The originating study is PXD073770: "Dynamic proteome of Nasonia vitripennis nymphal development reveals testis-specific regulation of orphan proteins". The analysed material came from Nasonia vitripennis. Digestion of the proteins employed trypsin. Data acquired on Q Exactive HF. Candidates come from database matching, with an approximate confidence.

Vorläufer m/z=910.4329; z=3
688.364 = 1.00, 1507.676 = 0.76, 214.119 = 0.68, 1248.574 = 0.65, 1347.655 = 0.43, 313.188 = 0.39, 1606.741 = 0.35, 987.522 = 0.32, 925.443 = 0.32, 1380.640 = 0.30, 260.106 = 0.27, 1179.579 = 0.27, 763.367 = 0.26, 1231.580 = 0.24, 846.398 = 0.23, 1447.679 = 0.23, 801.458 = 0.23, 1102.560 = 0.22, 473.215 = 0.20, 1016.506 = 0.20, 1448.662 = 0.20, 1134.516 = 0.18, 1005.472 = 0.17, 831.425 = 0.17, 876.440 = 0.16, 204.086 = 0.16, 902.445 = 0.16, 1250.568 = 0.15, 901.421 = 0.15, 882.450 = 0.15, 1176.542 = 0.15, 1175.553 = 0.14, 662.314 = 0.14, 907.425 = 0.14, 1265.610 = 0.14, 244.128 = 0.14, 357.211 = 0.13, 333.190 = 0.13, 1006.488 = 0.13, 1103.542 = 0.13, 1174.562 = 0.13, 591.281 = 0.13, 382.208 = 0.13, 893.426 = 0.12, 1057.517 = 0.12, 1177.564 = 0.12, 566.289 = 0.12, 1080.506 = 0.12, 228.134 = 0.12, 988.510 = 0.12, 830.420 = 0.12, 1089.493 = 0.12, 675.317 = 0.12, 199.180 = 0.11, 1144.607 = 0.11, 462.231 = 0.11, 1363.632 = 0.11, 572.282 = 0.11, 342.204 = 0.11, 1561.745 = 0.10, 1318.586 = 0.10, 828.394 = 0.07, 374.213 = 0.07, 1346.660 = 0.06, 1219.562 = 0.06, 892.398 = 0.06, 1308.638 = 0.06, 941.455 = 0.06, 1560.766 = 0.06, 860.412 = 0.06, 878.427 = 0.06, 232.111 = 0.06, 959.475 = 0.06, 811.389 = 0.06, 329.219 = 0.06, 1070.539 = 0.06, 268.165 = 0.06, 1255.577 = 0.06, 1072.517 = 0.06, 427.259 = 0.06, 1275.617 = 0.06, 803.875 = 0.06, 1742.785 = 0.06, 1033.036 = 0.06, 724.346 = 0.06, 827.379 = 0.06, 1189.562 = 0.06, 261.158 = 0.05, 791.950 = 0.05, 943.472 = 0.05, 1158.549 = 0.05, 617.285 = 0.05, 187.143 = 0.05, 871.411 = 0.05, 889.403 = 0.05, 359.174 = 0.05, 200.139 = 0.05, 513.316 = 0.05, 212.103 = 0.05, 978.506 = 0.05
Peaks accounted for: 244.128 = y4-NH3^2+ | 566.289 = b5 | 617.285 = b12-NH3^2+ | 675.317 = b13^2+ | 688.364 = y6 | 801.458 = y7 | 811.389 = b8 | 907.425 = b9-H2O | 925.443 = b9 | 987.522 = y8 | 1005.472 = b10-NH3 | 1102.560 = y9 | 1219.562 = b22-H2O^2+ | 1248.574 = y10-NH3 | 1250.568 = b12 | 1265.610 = y10 | 1363.632 = y11-NH3 | 1380.640 = y11 | 1742.785 = b16
Putative IDs:
1) HTVEVGTSNPNNVDYDWLPSETVR, high
Share of listed intensity explained: 29%; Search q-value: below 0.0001; Protein match: Translocon-associated protein subunit alpha (A0A7M6W5M3); Residues: 231-254; Species: Nasonia vitripennis; Order not shown by the fragments: H1-V5, G6-S8, P10-N12, P19-R24